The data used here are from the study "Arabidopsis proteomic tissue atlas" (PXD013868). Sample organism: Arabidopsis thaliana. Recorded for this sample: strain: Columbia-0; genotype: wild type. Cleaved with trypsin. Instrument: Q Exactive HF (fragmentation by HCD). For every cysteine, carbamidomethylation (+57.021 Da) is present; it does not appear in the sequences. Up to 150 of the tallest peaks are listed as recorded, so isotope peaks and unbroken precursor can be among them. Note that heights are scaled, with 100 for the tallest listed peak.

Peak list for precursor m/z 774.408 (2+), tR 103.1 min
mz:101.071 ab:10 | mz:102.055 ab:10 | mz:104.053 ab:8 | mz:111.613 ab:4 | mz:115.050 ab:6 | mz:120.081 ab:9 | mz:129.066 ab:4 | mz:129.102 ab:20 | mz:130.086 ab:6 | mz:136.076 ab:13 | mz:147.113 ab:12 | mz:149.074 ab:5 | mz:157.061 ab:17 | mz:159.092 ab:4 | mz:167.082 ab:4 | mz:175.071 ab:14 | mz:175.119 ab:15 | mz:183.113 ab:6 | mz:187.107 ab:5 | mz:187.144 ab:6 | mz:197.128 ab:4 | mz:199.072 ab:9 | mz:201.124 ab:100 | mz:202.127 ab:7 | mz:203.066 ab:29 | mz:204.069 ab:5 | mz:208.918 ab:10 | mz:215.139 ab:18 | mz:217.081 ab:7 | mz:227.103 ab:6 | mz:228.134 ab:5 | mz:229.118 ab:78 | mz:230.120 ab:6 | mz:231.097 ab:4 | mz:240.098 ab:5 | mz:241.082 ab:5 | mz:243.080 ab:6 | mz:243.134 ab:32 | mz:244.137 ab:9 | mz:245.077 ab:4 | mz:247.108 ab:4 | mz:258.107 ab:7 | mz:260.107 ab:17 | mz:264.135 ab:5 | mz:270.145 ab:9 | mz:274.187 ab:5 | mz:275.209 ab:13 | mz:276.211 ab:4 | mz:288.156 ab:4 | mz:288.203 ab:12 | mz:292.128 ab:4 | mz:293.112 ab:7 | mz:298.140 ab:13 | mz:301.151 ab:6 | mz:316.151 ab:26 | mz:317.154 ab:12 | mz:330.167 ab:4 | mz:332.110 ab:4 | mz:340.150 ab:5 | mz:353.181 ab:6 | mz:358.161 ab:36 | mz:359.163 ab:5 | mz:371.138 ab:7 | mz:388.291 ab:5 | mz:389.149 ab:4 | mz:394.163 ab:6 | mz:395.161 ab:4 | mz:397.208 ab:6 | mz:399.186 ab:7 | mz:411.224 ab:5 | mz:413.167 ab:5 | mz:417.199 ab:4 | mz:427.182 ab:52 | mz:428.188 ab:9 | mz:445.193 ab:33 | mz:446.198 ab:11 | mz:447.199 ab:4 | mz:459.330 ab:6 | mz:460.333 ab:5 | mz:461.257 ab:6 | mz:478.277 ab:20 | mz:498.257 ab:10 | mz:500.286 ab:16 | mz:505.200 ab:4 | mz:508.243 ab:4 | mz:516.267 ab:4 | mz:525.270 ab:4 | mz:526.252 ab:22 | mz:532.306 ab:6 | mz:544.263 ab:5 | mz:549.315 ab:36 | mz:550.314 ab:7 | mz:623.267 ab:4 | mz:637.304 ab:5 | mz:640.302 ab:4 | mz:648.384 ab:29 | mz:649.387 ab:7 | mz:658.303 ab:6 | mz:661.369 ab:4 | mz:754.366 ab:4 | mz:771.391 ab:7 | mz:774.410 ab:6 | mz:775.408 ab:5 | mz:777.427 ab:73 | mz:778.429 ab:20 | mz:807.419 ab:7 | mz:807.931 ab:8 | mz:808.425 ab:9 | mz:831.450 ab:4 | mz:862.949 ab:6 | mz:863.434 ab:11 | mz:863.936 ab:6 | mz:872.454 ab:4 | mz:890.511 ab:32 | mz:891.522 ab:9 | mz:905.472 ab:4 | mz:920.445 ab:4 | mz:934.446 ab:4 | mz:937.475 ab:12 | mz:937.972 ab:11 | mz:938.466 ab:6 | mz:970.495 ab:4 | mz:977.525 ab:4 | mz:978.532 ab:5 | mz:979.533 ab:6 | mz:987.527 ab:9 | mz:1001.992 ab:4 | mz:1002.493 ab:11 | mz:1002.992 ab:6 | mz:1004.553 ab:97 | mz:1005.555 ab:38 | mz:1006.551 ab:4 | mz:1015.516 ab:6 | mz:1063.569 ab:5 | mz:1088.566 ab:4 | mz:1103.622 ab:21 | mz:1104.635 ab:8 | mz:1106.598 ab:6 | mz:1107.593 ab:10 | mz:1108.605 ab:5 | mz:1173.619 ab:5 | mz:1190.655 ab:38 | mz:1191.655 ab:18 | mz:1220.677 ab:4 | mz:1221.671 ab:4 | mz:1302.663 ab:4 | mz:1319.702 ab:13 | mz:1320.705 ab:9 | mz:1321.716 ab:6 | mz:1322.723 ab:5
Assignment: DLESVNIEVAW[Trp->Kynurenin]LR 90%
PTMs: oxidation to kynurenine on W11
Formula: C68H110N18O23
Monoisotopic mass: 1546.7991 Da
Explained intensity: 64%
Bond coverage: 11 of 12
Observed mass: 1546.801 Da
Annotated peaks: a2 at 201.124 | y8 at 1004.553 | b2 at 229.118 | y6 at 777.427 | b4-H2O at 427.182 | y10 at 1190.655 | y8 M+1 at 1005.555 | b3 at 358.161 | y4 at 549.315 | b4 at 445.193 | LE internal at 243.134 | y7 at 890.511 | y5 at 648.384 | ESV internal at 316.151 | b5-H2O at 526.252 | y9 at 1103.622 | y6 M+1 at 778.429 | y3 at 478.277 | y10 M+1 at 1191.655 | LE-CO internal at 215.139 | y1 at 175.119 | ESV-H2O internal at 298.140 | y11 at 1319.702 | ESV internal M+1 at 317.154 | y2 at 288.203 | b4 M+1 at 446.198 | immonium E at 102.055 | ES-H2O internal at 199.072 | LE internal M+1 at 244.137 | y7 M+1 at 891.522 | y8-NH3 at 987.527 | b4-H2O M+1 at 428.188 | y11 M+1 at 1320.705 | y9 M+1 at 1104.635 | y5 M+1 at 649.387 | ES internal at 217.081 | a2 M+1 at 202.127 | b7 at 771.391 | y4 M+1 at 550.314 | p^2 at 774.410 | b6 at 658.303 | y11 M+2 at 1321.716 | b2 M+1 at 230.120 | SVN internal at 301.151 | y11 M+3 at 1322.723 | b3-H2O at 340.150 | b5 at 544.263 | b3 M+1 at 359.163 | y10-NH3 at 1173.619 | SV internal at 187.107 | NI internal at 228.134 | a5 at 516.267 | y8 M+2 at 1006.551 | a3 at 330.167 | b4 M+2 at 447.199 | immonium W at 159.092 | b7-NH3 at 754.366 | y11-NH3 at 1302.663 | a4 at 417.199